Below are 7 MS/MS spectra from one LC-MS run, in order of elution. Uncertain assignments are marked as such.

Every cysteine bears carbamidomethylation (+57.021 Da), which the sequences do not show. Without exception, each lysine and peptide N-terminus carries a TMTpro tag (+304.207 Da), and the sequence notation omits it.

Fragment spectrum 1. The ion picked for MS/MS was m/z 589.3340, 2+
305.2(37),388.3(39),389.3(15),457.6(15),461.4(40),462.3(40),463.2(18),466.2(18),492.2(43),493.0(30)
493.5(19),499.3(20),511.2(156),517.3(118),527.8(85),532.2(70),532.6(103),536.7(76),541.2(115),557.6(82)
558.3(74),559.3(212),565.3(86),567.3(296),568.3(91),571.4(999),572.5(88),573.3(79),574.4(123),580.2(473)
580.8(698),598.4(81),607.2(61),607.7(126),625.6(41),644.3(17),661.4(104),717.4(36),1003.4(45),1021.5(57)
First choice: RAETPSGR
Confidence in the match: 45%
Annotation:
461.4 b(1)
499.3 y(5)-H2O
517.3 y(5)
532.6 b(2)
580.8 precursor-H2O²⁺
644.3 b(3)-NH3
661.4 b(3)
717.4 y(7)
1003.4 b(7)

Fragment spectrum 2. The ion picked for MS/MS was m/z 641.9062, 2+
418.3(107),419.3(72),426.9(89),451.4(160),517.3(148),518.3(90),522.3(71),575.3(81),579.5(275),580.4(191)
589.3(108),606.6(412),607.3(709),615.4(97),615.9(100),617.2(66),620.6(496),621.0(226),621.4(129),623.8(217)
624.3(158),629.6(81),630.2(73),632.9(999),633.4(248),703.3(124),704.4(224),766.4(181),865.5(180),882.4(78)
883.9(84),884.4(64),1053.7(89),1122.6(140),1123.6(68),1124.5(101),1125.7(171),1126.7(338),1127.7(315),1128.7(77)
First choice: no confident match

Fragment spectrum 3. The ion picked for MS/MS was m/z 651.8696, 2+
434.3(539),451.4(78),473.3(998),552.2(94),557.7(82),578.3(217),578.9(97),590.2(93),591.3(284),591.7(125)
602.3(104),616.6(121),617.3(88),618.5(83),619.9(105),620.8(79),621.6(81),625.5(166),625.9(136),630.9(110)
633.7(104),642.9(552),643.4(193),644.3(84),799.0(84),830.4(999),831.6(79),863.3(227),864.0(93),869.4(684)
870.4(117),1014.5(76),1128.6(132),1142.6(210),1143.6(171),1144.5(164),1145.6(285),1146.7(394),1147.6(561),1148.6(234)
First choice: EPLADLANR
Confidence in the match: 65%
Annotation:
434.3 b(1)
473.3 y(4)
642.9 precursor-H2O²⁺
830.4 b(5)
831.6 b(5) 13C
869.4 y(8)
870.4 y(8) 13C
1014.5 b(7)
1128.6 b(8)

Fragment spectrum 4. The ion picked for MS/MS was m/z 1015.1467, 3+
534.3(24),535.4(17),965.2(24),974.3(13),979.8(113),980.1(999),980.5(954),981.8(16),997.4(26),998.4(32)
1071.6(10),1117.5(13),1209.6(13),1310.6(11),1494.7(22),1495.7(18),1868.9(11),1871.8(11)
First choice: not identified

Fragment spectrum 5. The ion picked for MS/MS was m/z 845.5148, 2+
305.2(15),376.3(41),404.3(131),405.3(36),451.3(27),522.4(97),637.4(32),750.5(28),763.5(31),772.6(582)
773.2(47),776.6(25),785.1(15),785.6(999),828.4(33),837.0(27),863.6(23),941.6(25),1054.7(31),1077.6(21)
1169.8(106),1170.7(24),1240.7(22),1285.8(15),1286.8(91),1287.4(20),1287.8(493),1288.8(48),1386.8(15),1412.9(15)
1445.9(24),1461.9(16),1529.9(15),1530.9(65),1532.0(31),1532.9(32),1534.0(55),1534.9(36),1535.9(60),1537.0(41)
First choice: unidentified

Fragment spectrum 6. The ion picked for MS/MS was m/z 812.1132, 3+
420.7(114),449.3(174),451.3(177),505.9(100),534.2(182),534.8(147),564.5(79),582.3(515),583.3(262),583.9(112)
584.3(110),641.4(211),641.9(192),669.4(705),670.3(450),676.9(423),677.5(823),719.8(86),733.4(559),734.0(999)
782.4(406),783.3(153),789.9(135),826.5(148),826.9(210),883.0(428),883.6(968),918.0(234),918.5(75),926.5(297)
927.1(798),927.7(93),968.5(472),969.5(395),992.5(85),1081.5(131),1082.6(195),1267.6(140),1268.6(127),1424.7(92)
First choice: no confident match

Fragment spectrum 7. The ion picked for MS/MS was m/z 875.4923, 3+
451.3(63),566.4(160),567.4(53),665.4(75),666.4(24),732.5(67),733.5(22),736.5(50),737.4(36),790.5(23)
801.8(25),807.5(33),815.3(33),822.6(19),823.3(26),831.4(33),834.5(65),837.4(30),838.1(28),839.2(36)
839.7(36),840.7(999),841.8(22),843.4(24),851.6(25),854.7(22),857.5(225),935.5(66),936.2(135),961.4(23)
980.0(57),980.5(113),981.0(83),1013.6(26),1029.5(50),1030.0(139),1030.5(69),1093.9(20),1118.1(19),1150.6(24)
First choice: none found

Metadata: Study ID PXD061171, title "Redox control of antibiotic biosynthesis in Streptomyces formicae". Species of origin: Streptomyces formicae. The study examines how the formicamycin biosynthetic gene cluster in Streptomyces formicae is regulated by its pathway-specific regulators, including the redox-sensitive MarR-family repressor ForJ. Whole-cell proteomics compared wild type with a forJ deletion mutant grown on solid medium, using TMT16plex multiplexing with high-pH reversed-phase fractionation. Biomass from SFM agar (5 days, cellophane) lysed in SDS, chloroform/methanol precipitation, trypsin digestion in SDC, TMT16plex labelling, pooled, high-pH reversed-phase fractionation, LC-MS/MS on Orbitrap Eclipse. The sample: material: whole-cell biomass; medium: SFM agar; time: 5 days growth. Proteins were proteolysed with trypsin. The instrument in this experiment was Orbitrap Eclipse; ions were fragmented by CID. Fragment m/z values are accurate only to about 0.5.